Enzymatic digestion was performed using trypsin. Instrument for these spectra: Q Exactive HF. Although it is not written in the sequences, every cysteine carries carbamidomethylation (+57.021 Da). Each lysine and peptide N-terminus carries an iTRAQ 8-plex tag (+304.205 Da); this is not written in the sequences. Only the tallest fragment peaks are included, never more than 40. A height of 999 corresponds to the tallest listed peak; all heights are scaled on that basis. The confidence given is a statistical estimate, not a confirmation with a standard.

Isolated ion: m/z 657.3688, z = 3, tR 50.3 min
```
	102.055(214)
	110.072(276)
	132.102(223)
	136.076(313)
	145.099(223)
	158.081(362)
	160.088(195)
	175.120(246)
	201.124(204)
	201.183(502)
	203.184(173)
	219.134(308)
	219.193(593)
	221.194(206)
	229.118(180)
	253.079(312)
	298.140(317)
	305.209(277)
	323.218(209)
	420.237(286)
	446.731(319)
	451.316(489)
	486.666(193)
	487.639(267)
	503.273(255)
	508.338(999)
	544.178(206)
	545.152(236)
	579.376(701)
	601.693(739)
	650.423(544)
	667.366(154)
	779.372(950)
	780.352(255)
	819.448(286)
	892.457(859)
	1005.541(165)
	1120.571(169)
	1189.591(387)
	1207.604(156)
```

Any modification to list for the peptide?
No modification to report.

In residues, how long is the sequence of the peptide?
The peptide is 13 residues long.

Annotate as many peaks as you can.
| m/z | ion |
|---|---|
| 451.32 | y1+ |
| 508.34 | y2+ |
| 579.38 | y3+ |
| 650.42 | y4+ |
| 420.24 | b1+ |
| 779.37 | b4+ |
| 892.46 | b5+ |
| 1005.54 | b6+ |
| 1120.57 | b7+ |
| 1207.60 | b8+ |
| 503.27 | b2-H2O+ |
| 1189.59 | b8-H2O+ |
| 201.12 | internal SL |
| 229.12 | internal LD |
| 102.06 | immonium E |

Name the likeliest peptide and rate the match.
DTEEILDSLAAGK
Match confidence: almost certain

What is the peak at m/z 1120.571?
m/z: 1120.571 | Ion: b7+ | Description: the first 7 residues (DTEEILD), charge 1+

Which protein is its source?
Putative NADH dehydrogenase (C7M84_018710, A0A423SGW3), residues 197 to 209.

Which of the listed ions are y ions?
y1, y2, y3 and y4.

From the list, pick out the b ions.
b1, b4, b5, b6, b7 and b8.